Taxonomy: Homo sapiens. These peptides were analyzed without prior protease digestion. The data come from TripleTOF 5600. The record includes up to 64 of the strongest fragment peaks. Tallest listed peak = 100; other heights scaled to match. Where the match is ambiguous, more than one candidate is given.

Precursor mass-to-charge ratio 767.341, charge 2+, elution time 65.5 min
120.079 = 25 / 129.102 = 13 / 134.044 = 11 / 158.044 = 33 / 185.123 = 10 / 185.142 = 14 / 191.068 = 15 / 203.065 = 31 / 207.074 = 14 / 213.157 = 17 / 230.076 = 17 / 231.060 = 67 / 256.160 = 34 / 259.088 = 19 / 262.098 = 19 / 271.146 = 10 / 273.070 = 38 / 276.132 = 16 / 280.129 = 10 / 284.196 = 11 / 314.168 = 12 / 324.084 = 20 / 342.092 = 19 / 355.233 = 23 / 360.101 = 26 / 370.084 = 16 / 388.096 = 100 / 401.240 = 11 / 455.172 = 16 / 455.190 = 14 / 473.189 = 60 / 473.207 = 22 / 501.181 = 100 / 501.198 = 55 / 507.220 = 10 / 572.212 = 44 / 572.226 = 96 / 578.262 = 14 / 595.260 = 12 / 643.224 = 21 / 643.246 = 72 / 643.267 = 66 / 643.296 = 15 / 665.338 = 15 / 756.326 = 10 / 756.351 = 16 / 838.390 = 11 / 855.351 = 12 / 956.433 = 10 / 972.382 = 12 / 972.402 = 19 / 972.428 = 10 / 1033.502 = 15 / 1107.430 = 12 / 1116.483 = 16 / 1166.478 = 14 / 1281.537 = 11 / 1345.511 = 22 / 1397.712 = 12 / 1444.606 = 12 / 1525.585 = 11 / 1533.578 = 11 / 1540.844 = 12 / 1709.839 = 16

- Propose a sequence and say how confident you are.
  (ac)-DDDIAALVVDNGSGM
Estimated probability: 99%

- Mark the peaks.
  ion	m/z
b1+	158.044
y2+	207.074
int IAA	256.160
b2+	273.070
int ALV	284.196
int VVD	314.168
int AALV	355.233
a3+	360.101
b3-H2O+	370.084
b3+	388.096
a4+	473.189
b4+	501.181
b5+	572.226
b6+	643.267
b7+	756.351
y11+	1033.502
b11-NH3+	1166.478

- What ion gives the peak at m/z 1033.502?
  Assignment for m/z 1033.502: y11+, i.e. the last 11 residues (AALVVDNGSGM), charge 1+.